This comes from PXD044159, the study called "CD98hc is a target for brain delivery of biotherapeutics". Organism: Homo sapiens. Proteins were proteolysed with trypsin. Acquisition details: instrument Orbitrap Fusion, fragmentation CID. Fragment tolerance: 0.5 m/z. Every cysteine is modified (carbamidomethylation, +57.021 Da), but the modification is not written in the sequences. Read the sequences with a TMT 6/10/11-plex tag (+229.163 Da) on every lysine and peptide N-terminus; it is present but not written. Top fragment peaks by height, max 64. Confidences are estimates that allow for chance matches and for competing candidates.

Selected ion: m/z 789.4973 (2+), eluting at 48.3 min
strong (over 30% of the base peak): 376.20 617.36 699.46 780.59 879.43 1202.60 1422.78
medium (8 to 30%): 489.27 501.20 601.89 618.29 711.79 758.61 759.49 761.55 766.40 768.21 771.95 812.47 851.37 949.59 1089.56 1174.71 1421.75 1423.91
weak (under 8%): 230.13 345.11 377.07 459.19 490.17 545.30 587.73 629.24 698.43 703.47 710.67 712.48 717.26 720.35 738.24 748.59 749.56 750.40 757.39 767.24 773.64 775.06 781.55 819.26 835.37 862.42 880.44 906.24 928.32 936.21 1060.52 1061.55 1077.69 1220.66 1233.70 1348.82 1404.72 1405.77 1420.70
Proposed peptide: DRQHLPLIK
Match confidence: 99%
Mods: only the fixed ones
Formula: C66[13C]8H126N18[15N]2O17
Precursor neutral mass: 1576.980 Da
Residues the ladder does not order: P6-L7
Peak identities:
699.46 y4
780.59 precursor-H2O++
617.36 y8++
879.43 b5
376.20 y1
1202.60 b8
812.47 y5
601.89 b8++
489.27 y2
851.37 a5
766.40 b4
1089.56 b7
1174.71 a8
949.59 y6
501.20 b2
1233.70 y8
377.07 y1 13C
1060.52 y7-NH3
862.42 b5-NH3
1077.69 y7
490.17 y2 13C
345.11 b1
629.24 b3
880.44 b5 13C
767.24 b4 13C